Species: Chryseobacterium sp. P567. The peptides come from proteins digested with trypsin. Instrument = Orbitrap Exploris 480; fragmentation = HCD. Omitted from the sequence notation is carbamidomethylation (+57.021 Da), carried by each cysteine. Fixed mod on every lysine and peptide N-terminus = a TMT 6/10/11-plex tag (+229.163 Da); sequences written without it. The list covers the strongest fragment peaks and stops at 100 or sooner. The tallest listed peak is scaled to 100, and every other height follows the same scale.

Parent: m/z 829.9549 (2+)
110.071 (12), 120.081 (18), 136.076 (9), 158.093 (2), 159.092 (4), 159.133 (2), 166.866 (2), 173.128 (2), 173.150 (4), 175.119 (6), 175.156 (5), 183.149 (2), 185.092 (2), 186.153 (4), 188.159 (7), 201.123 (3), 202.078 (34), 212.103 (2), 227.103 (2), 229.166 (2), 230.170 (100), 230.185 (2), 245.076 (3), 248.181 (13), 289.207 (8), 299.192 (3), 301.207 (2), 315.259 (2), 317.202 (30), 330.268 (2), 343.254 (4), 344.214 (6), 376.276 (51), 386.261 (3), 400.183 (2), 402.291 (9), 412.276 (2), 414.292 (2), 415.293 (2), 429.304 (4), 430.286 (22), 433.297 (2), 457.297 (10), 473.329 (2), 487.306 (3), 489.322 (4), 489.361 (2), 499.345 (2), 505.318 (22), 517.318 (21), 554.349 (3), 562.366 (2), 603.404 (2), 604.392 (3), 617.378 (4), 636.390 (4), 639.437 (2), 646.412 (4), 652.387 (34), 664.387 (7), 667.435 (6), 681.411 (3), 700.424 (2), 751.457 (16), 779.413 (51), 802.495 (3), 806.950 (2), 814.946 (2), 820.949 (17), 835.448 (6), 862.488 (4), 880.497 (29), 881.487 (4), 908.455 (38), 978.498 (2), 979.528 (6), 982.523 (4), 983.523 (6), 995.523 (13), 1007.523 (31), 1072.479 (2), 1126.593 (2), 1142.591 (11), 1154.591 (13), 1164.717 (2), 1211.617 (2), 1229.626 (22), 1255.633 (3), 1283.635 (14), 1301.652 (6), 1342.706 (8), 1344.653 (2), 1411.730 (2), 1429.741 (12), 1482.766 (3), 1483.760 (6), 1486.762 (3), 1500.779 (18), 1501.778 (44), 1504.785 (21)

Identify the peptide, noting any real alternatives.
SLSFDEVFEK
Assignment confidence: 99%
Next best: none close

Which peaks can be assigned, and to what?
120.081 (F immonium); 173.128 (internal LS-CO); 201.123 (internal LS); 230.170 (cleaved tag); 245.076 (internal DE); 289.207 (a1); 317.202 (b1); 376.276 (y1); 402.291 (a2); 412.276 (b2-H2O); 430.286 (b2); 487.306 (y2-H2O); 489.322 (a3); 505.318 (y2); 517.318 (b3); 636.390 (a4); 652.387 (y3); 664.387 (b4); 751.457 (y4); 779.413 (b5); 820.949 (p-H2O++); 862.488 (y5-H2O); 880.497 (y5); 908.455 (b6); 978.498 (y6-NH3); 979.528 (a7); 995.523 (y6); 1007.523 (b7); 1126.593 (a8); 1142.591 (y7); 1154.591 (b8); 1211.617 (y8-H2O); 1229.626 (y8); 1255.633 (a9); 1283.635 (b9); 1342.706 (y9)

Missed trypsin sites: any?
No.

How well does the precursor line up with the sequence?
The computed m/z is 829.9557; the error is therefore -1.0 ppm.

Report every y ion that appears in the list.
y1, y2, y3, y4, y5, y6, y7, y8 and y9.